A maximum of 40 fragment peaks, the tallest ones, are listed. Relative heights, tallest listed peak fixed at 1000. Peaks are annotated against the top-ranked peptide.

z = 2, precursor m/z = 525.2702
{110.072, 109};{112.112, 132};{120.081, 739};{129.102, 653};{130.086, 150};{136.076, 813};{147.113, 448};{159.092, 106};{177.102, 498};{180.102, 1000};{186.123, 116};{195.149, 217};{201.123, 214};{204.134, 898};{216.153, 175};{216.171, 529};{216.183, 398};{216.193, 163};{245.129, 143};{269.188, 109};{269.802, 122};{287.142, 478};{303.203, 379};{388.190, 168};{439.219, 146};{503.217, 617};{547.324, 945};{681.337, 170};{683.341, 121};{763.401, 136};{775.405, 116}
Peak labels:
mz,ion
147.113,y1
204.134,y2
303.203,y3
547.324,y5
763.401,y7
287.142,b2
388.190,b3
503.217,b4
129.102,y1-H2O
130.086,y1-NH3
186.123,y2-H2O
439.219,b4-CH4SO
683.341,b6-CH4SO
112.112,a1
245.129,PF internal
120.081,immonium F
Proposed peptides:
1. [+26.0157]-IM[+15.9949]TDPFVGK: high, 90%
Theoretical neutral mass: 1048.5263 Da
Share of listed intensity explained: 57%
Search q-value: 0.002
Protein: Elongation factor G (fusA, B9L7K0)
Observed mass: 1048.526 Da

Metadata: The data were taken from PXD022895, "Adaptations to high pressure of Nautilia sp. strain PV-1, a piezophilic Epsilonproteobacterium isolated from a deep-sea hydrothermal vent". Species: Nautilia sp. PV-1. Experimental condition: strain: PV-1; material: cells; genome: NZ_CP026530. The protein sample was treated with trypsin for digestion. Instrument for these spectra: Q Exactive HF.